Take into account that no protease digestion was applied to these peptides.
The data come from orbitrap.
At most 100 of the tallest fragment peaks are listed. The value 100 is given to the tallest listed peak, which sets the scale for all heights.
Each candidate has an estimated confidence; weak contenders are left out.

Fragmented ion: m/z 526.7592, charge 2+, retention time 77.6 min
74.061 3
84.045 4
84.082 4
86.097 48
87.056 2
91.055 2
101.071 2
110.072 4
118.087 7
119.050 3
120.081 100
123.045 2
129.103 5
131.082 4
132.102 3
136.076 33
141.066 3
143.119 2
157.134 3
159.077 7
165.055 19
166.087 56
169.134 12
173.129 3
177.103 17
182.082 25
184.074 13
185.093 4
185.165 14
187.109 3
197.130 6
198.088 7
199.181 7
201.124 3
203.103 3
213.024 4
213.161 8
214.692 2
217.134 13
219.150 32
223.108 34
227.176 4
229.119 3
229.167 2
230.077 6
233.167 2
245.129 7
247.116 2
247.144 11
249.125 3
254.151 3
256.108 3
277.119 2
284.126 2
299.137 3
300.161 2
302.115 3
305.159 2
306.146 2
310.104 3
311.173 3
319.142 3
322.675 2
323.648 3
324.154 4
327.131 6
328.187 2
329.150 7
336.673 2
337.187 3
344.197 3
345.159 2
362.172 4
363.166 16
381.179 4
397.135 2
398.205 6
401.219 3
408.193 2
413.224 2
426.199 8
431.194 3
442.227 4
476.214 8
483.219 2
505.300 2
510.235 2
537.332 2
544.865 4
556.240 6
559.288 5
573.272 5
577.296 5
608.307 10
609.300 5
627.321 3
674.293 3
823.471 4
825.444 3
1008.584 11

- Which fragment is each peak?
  {"Imm-F": 120.081, "y1": 166.087, "y2": 223.108, "a2": 219.150, "y4-H2O": 363.166, "b2": 247.144, "internal VDNP": 426.199, "b4": 476.214, "internal DNP": 327.131, "b5-NH3": 556.240, "b5": 573.272, "y6-H2O": 559.288, "y6": 577.296, "b3": 362.172, "y3": 324.154, "y4": 381.179, "Imm-T": 74.061, "internal NPV": 311.173, "internal PVG": 254.151, "Imm-N": 87.056, "y3-H2O": 306.146}

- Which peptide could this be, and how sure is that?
  FVDNPVGTGF (0.99)